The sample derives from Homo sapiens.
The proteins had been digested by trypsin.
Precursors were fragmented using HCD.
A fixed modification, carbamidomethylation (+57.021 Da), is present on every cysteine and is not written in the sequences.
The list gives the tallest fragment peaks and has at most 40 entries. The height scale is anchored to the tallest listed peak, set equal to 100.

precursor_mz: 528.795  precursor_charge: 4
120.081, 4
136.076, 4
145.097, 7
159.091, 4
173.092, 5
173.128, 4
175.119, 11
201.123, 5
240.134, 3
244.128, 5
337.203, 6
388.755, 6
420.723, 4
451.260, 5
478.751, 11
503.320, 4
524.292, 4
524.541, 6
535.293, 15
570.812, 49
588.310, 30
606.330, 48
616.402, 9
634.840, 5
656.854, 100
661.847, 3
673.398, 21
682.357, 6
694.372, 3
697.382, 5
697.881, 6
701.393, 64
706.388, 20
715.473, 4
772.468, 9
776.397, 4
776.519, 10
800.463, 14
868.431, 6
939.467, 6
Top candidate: SRLSSGLVTAALYGRLYER (0.90)
Modified residues: none
Elemental formula: C93H154N28O28
Cleavages seen: 8 of 18
From protein: Biotinidase (BTD, P43251)
Organism: Homo sapiens
Precursor neutral mass: 2111.151 Da
Interpreted peaks:
  136.076 imm Y
  145.097 int TA-28
  173.092 int TA
  173.128 int LS-28
  175.119 y_1
  201.123 int LS
  244.128 int TAA
  451.260 b_9^2
  478.751 y_7^2
  524.292 p-18^4
  524.541 p-17^4
  535.293 y_8^2
  570.812 y_9^2
  588.310 b_6
  606.330 y_10^2
  656.854 y_11^2
  673.398 a_7
  697.382 y_12-18^2
  697.881 y_12-17^2
  701.393 b_7
  706.388 y_12^2
  772.468 a_8
  800.463 b_8
  939.467 y_7-17